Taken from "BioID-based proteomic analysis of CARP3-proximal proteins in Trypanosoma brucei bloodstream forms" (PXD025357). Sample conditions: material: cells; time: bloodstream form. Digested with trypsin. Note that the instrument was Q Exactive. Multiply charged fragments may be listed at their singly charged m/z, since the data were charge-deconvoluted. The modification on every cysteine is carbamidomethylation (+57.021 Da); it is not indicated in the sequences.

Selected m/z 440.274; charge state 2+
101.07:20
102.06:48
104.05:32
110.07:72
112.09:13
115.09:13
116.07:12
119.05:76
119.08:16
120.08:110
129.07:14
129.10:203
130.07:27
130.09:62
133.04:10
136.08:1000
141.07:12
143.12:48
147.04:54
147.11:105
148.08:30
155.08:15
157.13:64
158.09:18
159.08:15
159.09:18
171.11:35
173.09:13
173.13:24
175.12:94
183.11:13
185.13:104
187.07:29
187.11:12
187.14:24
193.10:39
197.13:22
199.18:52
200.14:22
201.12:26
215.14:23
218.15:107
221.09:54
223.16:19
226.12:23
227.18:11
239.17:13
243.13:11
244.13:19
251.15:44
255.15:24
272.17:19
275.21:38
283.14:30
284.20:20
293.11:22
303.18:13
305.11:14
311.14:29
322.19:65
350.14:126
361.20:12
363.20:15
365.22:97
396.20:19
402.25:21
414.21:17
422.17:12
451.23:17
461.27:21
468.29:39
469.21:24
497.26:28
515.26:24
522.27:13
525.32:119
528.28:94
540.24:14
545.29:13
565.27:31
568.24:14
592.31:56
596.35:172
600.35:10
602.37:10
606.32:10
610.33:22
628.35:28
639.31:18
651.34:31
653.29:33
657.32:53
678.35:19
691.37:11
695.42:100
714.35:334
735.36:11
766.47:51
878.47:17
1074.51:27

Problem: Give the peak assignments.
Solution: 175.12 (y1 +R), 272.17 (y2 +P), 468.29 (y4 +PV), 525.32 (y5 +G), 596.35 (y6 +A), 695.42 (y7 +V), 185.13 (b2 +IA), 284.20 (b3 +V), 158.09 (y1-NH3), 255.15 (y2-NH3), 157.13 (a2), 112.09 (imm. R-NH3)

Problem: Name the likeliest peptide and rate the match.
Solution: IAVAGPVPR, 99%

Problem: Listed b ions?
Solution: b2 and b3.

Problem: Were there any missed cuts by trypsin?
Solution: Zero missed sites.